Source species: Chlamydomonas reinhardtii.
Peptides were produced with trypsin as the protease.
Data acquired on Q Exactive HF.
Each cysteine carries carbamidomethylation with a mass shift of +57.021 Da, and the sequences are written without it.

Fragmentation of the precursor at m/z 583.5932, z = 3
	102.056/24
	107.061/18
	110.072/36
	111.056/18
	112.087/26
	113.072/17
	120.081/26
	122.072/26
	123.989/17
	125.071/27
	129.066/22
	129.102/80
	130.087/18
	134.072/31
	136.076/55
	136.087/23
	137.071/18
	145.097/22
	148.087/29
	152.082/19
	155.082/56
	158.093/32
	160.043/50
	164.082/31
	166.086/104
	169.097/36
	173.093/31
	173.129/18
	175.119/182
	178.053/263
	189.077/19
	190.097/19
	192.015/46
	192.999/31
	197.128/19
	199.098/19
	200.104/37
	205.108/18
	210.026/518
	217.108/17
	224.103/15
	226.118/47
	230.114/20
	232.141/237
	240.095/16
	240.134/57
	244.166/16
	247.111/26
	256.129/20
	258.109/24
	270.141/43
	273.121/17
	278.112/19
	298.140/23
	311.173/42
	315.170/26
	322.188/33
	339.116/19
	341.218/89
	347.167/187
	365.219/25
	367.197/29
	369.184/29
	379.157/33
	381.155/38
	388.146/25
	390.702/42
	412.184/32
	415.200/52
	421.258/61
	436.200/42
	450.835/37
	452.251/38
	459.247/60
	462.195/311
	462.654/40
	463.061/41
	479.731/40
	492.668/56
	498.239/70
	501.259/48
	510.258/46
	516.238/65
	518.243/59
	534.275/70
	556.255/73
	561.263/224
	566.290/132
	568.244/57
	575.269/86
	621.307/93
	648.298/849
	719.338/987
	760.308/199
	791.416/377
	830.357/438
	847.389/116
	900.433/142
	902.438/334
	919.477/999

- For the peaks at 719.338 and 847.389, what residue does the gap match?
  Gap: 128.051 | Match: glutamine (Q) | Residue mass: 128.059

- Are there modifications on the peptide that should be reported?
  Negative.

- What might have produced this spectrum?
  ATAGSGAEDAAQASVDDGR
Probability: 99%

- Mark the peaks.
  102.056 = E immonium, 112.087 = R-NH3 immonium, 129.066 = int(AG), 145.097 = a2, 155.082 = b2-H2O, 158.093 = y1-NH3, 173.093 = b2, 175.119 = y1, 200.104 = int(AQ), 226.118 = b3-H2O, 230.114 = int(TAG), 232.141 = y2, 258.109 = int(GAE), 273.121 = int(AGSG), 347.167 = y3, 415.200 = y8-H2O 2+, 462.195 = y4, 498.239 = b7-H2O, 516.238 = b7, 561.263 = y5, 648.298 = y6, 719.338 = y7, 760.308 = b9, 830.357 = y8-NH3, 847.389 = y8, 900.433 = y9-H2O

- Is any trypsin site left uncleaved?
  It has none.

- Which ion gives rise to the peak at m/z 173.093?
  m/z 173.093 is labelled b2, which refers to the first 2 residues (AT), charge 1+.

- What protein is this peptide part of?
  DUF1214 domain-containing protein (CHLRE_01g018450v5, A0A2K3E602), residues 3 to 21.